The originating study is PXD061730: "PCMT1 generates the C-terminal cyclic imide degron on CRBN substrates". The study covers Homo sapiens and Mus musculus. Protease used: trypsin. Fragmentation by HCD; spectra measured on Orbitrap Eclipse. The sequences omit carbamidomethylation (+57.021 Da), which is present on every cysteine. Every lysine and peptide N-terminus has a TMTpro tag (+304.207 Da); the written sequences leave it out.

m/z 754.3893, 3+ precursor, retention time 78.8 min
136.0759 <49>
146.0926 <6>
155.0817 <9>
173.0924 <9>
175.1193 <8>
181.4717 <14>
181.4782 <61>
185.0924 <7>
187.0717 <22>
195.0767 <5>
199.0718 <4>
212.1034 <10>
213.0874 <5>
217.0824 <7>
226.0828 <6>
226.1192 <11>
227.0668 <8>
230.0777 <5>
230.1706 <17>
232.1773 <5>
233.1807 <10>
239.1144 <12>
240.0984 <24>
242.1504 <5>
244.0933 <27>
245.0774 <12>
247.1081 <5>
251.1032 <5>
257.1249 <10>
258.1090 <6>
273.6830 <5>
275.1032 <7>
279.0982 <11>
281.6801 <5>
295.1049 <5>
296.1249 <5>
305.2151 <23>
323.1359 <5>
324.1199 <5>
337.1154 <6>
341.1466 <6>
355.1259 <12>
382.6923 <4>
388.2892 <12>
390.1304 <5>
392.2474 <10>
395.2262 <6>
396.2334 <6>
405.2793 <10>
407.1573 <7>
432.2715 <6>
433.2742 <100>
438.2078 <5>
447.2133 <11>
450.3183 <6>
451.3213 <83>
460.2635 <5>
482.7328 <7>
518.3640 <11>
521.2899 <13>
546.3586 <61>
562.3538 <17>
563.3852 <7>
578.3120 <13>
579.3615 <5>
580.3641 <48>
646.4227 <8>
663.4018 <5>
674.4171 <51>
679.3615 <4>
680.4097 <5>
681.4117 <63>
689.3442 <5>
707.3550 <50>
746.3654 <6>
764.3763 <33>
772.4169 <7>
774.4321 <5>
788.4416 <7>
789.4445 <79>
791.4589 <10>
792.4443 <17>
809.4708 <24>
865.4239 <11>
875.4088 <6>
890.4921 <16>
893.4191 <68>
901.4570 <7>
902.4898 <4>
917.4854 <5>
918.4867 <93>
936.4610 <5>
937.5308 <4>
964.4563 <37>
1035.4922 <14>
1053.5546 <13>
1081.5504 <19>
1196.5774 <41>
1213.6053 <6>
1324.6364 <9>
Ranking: {"QLQDEYDQQQTEK": "99%"}
Error: -0.3 ppm | Share of listed intensity explained: 58% | Bond coverage: 12 of 12 | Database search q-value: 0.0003 | Measured neutral mass: 2260.146 Da | Order not fixed by the main ion series: none
Labelled peaks: y1 = 451.3213 | y2 = 580.3641 | y3 = 681.4117 | y4 = 809.4708 | y5 = 937.5308 | b1 = 433.2742 | b2 = 546.3586 | b3 = 674.4171 | b4 = 789.4445 | b5 = 918.4867 | b6 = 1081.5504 | b7 = 1196.5774 | b8 = 1324.6364 | y2-H2O = 562.3538 | y2-H2O²⁺ = 281.6801 | y3-H2O = 663.4018 | y4-H2O = 791.4589 | y4-NH3 = 792.4443 | y4-H2O²⁺ = 396.2334 | y5-H2O²⁺ = 460.2635 | b4-NH3 = 772.4169 | b5-NH3 = 901.4570 | a1 = 405.2793 | a2 = 518.3640 | a3 = 646.4227 | a5 = 890.4921 | a6 = 1053.5546 | DE-CO internal = 217.0824 | DE-H2O internal = 227.0668 | LQ internal = 242.1504 | QD internal = 244.0933 | DE internal = 245.0774 | YD-CO internal = 251.1032 | QQ internal = 257.1249 | YD internal = 279.0982 | YDQ internal = 407.1573 | Imm-Y = 136.0759 | tag ion = 305.2151